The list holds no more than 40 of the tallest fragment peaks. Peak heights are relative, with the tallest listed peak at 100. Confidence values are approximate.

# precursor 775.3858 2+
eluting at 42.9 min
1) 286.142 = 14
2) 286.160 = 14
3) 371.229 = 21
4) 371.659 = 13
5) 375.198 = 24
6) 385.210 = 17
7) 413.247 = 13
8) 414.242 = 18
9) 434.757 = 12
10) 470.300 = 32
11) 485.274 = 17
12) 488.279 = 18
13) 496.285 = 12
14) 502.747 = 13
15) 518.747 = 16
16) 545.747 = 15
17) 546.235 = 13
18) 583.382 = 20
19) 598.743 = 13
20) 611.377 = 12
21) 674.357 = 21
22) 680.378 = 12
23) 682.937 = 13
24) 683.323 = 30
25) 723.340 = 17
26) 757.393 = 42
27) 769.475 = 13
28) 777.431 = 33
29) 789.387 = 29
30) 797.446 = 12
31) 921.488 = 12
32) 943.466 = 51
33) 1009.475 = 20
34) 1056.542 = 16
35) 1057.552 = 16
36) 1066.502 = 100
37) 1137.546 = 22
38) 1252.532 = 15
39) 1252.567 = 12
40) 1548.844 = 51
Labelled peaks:
375.20,y3 +AER
488.28,y4 +L
674.36,y5 +W
789.39,y6 +D
1009.48,y8 +GY
1066.50,y9 +G
1137.55,y10 +A
1252.57,y11 +D
683.32,y12 2+ +L
413.25,b4
Plausible peptides:
1. ALLDAGGYDWLAER: 0.99
Modifications: none | Formula: C70H104N18O22 | Monoisotopic mass: 1548.7573 Da | Explained intensity: 34% | Bond coverage: 9 of 13 | From protein: phosphoglycolate phosphatase (BruAb1_0313, Q57F71) | Position in protein: 51-64 | Species: Brucella abortus | Order not fixed by the main ion series: A1-L2, G7-Y8, A12-R14

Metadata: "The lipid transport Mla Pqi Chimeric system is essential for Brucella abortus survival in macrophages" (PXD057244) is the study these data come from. Taxonomy: Brucella abortus. The sample: material: cell lysate; extract: Strep-tag affinity pull-down of MpcA (MagStrep XT beads). Enzyme: trypsin. Instrument for these spectra: timsTOF Pro.